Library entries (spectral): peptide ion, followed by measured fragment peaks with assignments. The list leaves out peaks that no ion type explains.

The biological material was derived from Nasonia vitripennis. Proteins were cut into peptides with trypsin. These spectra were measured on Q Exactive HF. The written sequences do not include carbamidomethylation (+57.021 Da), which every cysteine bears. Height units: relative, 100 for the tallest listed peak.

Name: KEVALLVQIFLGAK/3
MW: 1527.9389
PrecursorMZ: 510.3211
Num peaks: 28
120.08 51 immonium F
129.10 28 y1-H2O
130.09 9 y1-NH3
147.11 16 y1
218.15 5 y2
228.13 13 int(VQ)
233.16 31 int(IF-CO)
242.15 9 int(QI)
258.14 7 b2
261.16 12 int(IF)
275.17 37 y3
284.20 6 int(VAL)
357.21 8 b3
371.23 8 y4-NH3
388.26 28 y4
397.28 9 int(VALL)
428.25 8 b4
513.34 7 a5
535.32 54 y5
541.33 57 b5
626.42 15 a6
648.41 59 y6
654.42 100 b6
753.49 20 b7
759.44 39 y7-NH3
776.47 54 y7
875.54 14 y8
881.54 11 b8
ID confidence: firm

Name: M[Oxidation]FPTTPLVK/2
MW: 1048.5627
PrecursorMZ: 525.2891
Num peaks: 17
74.06 9 immonium T
84.08 23 immonium K-NH3
86.10 74 immonium L/I
120.08 46 immonium F
129.10 47 y1-H2O
130.09 12 y1-NH3
147.11 20 y1
246.18 6 y2
267.12 100 a2
295.11 14 b2
378.24 16 y7 2+
456.32 22 y4
493.29 12 prec-CH4SO 2+
510.29 5 int(PTTPL)
557.37 5 y5
609.36 7 int(PTTPLV)
755.47 65 y7
ID confidence: firm